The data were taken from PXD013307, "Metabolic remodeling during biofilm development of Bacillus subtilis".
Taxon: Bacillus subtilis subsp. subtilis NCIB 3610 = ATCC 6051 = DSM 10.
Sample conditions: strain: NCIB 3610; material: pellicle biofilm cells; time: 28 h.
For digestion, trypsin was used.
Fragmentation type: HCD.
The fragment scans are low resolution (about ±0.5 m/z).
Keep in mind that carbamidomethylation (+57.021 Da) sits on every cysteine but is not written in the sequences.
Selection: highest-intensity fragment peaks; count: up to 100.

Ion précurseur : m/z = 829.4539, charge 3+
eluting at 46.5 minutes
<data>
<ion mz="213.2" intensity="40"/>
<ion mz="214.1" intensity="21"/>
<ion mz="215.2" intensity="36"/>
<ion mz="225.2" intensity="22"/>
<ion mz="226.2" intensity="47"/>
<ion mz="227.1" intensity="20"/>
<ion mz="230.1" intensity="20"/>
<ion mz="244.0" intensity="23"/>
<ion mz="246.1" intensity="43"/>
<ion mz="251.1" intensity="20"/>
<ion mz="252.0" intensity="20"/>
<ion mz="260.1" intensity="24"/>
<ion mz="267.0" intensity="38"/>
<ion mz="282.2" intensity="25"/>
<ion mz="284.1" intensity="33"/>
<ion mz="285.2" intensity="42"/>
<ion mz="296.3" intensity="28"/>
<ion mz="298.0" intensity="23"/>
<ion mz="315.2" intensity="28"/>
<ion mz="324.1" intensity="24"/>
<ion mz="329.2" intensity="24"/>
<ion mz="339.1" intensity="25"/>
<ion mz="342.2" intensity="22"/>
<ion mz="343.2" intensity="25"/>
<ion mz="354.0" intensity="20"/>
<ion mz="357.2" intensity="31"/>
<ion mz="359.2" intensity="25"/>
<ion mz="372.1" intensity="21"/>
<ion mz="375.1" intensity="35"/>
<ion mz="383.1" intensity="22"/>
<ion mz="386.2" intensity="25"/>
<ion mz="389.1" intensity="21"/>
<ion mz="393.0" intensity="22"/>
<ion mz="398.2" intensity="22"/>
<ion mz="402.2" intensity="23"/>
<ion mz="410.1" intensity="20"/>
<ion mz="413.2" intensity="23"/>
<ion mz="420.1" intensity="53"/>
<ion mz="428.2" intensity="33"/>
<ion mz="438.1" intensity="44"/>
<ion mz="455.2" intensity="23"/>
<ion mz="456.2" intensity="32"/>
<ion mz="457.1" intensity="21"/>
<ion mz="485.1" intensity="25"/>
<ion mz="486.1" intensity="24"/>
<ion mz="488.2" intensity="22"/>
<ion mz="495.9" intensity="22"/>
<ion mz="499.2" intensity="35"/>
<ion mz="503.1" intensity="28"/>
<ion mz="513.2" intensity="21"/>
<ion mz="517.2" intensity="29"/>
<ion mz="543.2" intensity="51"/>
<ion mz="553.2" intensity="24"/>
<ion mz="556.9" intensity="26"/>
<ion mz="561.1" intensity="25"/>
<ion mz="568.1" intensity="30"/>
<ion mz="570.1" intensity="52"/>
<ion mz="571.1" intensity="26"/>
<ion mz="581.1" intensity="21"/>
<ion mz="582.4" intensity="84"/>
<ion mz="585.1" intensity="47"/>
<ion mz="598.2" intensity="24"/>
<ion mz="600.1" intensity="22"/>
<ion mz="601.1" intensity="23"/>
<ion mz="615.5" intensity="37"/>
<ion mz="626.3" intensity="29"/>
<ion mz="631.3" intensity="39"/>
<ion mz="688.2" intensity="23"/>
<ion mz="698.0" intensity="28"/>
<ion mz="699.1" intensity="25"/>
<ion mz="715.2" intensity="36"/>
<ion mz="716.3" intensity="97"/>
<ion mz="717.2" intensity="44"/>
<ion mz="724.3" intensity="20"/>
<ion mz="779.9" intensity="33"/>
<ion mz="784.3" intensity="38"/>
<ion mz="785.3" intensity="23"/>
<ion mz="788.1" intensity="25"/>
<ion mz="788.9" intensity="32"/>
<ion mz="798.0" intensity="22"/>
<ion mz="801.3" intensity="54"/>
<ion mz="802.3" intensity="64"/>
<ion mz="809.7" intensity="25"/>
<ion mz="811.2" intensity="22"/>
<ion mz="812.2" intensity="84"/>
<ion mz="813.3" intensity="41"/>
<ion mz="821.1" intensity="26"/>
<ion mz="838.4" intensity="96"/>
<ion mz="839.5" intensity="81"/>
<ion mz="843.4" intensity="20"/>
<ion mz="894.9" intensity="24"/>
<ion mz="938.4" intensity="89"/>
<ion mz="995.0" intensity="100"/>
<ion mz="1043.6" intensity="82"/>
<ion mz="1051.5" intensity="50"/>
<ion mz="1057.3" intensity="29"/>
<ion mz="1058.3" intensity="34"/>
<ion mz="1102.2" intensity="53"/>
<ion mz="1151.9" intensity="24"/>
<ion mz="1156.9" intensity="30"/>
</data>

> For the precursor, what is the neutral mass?
In daltons, 2485.340, from (m/z − 1.00728) × 3.

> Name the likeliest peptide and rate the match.
GKVTIISVIPSIDTGVCDAQTRR
ID confidence: 98%
Not ruled out: none close

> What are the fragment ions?
- y5, 631.3
- y17++, 938.4
- y18++, 995.0
- y19++, 1051.5
- b3, 285.2
- b4, 386.2
- b5, 499.2
- b22++, 1156.9

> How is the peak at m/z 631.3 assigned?
At m/z 631.3 the ion is y5, which denotes the last 5 residues (AQTRR), charge 1+.

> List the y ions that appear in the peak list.
y5, y17, y18 and y19.

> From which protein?
Thiol peroxidase (tpx, P80864), residues 44 to 66.